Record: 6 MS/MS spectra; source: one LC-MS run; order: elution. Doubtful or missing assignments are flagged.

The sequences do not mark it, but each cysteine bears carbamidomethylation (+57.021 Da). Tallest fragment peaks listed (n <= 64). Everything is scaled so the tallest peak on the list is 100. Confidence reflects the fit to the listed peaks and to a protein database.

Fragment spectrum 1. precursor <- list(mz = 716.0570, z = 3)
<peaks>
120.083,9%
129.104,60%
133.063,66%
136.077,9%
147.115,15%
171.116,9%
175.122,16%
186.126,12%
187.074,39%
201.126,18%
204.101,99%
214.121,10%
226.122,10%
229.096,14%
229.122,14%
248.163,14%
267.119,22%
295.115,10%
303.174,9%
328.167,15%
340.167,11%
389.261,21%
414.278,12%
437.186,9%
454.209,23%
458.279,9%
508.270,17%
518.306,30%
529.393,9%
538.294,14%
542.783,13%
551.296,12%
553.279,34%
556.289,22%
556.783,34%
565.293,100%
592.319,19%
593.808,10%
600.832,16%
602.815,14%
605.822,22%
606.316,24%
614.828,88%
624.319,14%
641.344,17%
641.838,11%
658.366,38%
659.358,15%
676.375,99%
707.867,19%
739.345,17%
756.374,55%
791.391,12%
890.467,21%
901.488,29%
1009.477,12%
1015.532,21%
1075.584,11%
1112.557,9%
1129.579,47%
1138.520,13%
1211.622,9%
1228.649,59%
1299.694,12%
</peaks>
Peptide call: MTLKEDKTNSNGEIVAPVAK via the M+1 peak, probability 25% / MTLKEDKTNSNGELVAPVAK via the M+1 peak, probability 25% / something unlisted, probability 50%
I/L variants: identical fragment masses.
Fragment assignments for the leading candidate:
147.115	y1
201.126	y2-NH3
328.167	b3-H2O
414.278	y4
641.344	y13-H2O(2+)
641.838	y13-NH3(2+)
1299.694	y13

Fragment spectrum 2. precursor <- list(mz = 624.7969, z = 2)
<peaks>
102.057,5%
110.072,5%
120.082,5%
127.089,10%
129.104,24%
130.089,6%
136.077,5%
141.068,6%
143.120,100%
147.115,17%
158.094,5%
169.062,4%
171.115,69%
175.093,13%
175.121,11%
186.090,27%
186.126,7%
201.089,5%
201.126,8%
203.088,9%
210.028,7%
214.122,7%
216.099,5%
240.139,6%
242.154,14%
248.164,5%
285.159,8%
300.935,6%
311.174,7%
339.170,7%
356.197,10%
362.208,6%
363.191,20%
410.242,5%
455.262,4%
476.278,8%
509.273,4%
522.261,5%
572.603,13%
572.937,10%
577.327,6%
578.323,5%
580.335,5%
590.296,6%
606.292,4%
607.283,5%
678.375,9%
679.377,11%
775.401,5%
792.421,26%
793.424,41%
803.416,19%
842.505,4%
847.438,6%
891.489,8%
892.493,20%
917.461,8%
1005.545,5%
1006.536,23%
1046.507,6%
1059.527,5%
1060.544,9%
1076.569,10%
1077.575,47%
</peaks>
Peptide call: AMENPDRPFTA, probability 35% / something unlisted, probability 65%
Fragment assignments:
120.082	Imm-F
175.093	a2
203.088	b2
803.416	y7
917.461	y8
1046.507	y9

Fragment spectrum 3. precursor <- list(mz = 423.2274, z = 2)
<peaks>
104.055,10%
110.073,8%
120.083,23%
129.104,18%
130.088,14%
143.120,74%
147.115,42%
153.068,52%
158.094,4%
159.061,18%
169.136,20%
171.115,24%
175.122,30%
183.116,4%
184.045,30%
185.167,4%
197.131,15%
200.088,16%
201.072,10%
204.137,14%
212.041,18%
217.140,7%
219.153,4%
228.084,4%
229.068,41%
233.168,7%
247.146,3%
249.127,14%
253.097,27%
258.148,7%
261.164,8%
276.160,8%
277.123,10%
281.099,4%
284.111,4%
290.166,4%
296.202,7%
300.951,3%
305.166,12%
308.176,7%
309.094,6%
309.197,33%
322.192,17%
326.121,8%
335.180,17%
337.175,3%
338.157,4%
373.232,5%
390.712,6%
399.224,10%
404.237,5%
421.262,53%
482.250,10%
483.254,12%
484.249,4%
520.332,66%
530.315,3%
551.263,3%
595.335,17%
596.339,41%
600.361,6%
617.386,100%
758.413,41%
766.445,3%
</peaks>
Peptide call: N[-17.0265]MPVVFR, probability 65% / something unlisted, probability 35%
Fragment assignments:
104.055	Imm-M
120.083	Imm-F
158.094	y1-NH3
169.136	int(PV-CO)
175.122	y1
197.131	int(PV)
201.072	a2
212.041	b2-NH3
219.153	int(VF-CO)
229.068	b2
247.146	int(VF)
296.202	int(PVV)
305.166	y2-NH3
309.094	b3-NH3
309.197	y5(2+)
322.192	y2
326.121	b3
404.237	y3-NH3
421.262	y3
520.332	y4
600.361	y5-NH3
617.386	y5

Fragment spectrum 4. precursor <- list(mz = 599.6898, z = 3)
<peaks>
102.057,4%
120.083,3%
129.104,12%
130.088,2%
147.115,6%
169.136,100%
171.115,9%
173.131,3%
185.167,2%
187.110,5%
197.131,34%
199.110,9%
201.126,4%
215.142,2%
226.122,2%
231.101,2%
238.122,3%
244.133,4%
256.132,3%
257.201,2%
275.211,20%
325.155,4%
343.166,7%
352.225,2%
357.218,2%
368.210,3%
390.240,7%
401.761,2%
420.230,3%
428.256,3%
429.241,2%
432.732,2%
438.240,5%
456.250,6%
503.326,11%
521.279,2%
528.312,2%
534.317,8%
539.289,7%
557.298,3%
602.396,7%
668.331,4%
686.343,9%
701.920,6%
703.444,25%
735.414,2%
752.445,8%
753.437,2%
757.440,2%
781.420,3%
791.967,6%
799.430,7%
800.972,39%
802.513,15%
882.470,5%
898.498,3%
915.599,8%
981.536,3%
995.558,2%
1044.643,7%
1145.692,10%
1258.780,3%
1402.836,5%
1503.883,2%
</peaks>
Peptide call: PVPTGSLTELVTVLDKK, probability 99%
Chemical formula: C81H141N19O26; Bonds covered: 14 of 16
Fragment assignments:
102.057	Imm-E
129.104	y1-H2O
130.088	y1-NH3
147.115	y1
169.136	a2
171.115	int(PT-CO)
173.131	int(SL-CO)
187.110	y3-NH3(2+)
197.131	b2
199.110	int(PT)
201.126	int(SL)
215.142	int(LT)
231.101	int(TE)
238.122	int(PTG-H2O)
244.133	int(DK)
256.132	int(PTG)
257.201	y2-H2O
275.211	y2
343.166	int(PTGS)
352.225	y6(2+)
357.218	int(LDK)
390.240	y3
401.761	y7(2+)
429.241	int(TVLD)
456.250	int(PTGSL)
503.326	y4
521.279	b6-H2O
534.317	y15(3+)
539.289	b6
557.298	int(PTGSLT)
602.396	y5
701.920	y13(2+)
703.444	y6
735.414	b8-H2O
752.445	y14(2+)
791.967	y15-H2O(2+)
800.972	y15(2+)
802.513	y7
882.470	b9
915.599	y8
995.558	b10
1044.643	y9
1145.692	y10
1258.780	y11
1402.836	y13
1503.883	y14

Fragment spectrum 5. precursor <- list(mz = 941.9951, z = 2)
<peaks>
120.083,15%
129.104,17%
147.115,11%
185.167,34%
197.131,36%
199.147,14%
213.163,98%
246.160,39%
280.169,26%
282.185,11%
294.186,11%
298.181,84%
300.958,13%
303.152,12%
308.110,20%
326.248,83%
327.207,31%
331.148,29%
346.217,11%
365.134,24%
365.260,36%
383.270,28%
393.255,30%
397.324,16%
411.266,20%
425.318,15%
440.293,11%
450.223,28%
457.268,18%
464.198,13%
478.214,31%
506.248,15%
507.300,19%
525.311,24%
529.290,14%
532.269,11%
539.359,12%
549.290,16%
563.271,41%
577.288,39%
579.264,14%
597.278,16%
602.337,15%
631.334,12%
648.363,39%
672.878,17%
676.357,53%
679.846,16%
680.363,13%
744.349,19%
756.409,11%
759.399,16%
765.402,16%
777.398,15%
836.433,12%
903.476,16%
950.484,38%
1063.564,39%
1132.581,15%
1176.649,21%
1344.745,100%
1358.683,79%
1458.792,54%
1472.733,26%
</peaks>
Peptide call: [+26.0157]-LGTINPETQFALDYFK, probability 85% / something unlisted, probability 15%
Bonds covered: 9 of 15
Fragment assignments:
120.083	Imm-F
129.104	y1-H2O
147.115	y1
197.131	b2
280.169	b3-H2O
294.186	y2
298.181	b3
383.270	a4
393.255	b4-H2O
411.266	b4
507.300	b5-H2O
525.311	b5
679.846	y11(2+)
756.409	y6
903.476	y7
1132.581	y9
1358.683	y11
1472.733	y12

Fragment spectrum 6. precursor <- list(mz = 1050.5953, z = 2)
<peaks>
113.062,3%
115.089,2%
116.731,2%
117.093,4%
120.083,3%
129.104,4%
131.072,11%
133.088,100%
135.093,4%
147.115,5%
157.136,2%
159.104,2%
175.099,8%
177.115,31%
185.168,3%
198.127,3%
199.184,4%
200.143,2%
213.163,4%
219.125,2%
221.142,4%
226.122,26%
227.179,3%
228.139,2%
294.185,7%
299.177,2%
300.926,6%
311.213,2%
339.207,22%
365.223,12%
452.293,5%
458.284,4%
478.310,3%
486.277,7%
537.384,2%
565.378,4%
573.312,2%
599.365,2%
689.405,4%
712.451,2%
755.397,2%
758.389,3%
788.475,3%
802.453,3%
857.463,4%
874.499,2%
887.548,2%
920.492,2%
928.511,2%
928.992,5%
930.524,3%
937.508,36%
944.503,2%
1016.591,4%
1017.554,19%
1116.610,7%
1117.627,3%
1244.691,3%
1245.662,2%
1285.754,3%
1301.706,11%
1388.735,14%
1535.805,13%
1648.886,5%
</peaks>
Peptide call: LLPQLFSGQVSQN[-17.0265]GGLIAFK, probability 60% / LLPQLFSGQVSQ[-17.0265]NGGLIAFK, probability 10% / something unlisted, probability 30%
Positional isomers that this scan does not fully resolve.
Fragment assignments for the leading candidate:
120.083	Imm-F
129.104	y1-H2O
147.115	y1
199.184	a2
227.179	b2
228.139	int(GGL)
294.185	y2
339.207	int(LPQ)
365.223	y3
452.293	b4
478.310	y4
486.277	int(PQLF)
537.384	a5
565.378	b5
573.312	int(PQLFS)
712.451	b6
802.453	y8
928.511	y18-H2O(2+)
928.992	y18-NH3(2+)
930.524	y9
937.508	y18(2+)
1017.554	y10
1116.610	y11
1244.691	y12
1301.706	y13
1388.735	y14
1535.805	y15
1648.886	y16

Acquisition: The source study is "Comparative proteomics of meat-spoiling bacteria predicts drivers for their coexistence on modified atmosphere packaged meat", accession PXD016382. Experimental condition: material: bacterial cells; medium: meat simulation medium; time: exponential growth phase. The protease here was trypsin. Instrument and fragmentation method: Q Exactive HF-X, HCD.